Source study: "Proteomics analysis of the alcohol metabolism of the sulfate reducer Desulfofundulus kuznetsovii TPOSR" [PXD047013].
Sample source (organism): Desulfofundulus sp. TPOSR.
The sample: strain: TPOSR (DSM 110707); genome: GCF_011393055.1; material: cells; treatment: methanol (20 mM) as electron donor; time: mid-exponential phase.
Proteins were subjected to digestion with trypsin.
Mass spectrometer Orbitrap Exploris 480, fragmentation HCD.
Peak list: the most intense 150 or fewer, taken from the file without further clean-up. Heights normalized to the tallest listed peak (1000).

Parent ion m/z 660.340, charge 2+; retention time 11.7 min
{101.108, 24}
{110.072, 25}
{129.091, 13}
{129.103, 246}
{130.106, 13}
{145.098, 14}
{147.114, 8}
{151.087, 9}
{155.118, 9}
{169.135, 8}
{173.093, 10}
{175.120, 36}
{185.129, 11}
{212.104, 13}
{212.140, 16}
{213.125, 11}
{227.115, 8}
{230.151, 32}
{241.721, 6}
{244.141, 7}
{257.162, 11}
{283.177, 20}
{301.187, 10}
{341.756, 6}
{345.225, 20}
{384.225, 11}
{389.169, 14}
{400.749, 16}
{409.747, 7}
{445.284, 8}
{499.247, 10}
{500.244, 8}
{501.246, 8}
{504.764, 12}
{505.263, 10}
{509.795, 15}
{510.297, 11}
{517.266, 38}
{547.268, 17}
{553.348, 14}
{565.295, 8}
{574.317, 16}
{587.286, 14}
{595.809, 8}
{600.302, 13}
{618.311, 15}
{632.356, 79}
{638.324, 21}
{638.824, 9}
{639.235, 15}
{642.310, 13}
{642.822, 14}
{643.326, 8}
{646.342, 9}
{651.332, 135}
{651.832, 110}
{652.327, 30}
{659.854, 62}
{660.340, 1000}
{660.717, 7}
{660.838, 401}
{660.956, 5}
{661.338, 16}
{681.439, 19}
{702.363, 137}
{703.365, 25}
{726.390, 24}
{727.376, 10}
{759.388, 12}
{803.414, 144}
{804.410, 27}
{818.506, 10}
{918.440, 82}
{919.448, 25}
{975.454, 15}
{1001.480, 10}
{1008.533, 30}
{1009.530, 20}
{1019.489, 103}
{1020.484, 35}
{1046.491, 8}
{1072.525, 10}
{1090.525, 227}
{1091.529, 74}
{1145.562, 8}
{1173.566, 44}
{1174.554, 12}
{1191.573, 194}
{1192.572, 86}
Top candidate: KTATDTPMEVAR
Confidence in the match: high, 98%
Calculated monoisotopic mass: 1318.6551 Da
Intensity explained: 77%
Cleavage: one end was not made by the enzyme
Order not fixed by the main ion series: P7-E9, V10-A11
Peak annotations:
a1 101.108
int TA-CO 145.098
int TA 173.093
y1 175.120
b2-H2O 212.140
b2-NH3 213.125
b2 230.151
b3-H2O 283.177
b3 301.187
y3 345.225
b4-H2O 384.225
int TATD 389.169
y9-H2O++ 501.246
b5 517.266
y11-H2O++ 587.286
b6-H2O 600.302
b6 618.311
p-H2O++ 651.332
p-H2O++ iso1 651.832
p++ 660.340
p++ iso1 660.838
p++ iso2 661.338
y6 702.363
y6 iso1 703.365
y7 803.414
y7 iso1 804.410
y8 918.440
y8 iso1 919.448
b9 975.454
y9-H2O 1001.480
y9 1019.489
y9 iso1 1020.484
y10-H2O 1072.525
y10 1090.525
y10 iso1 1091.529
b11 1145.562
y11-H2O 1173.566
y11-NH3 1174.554
y11 1191.573
y11 iso1 1192.572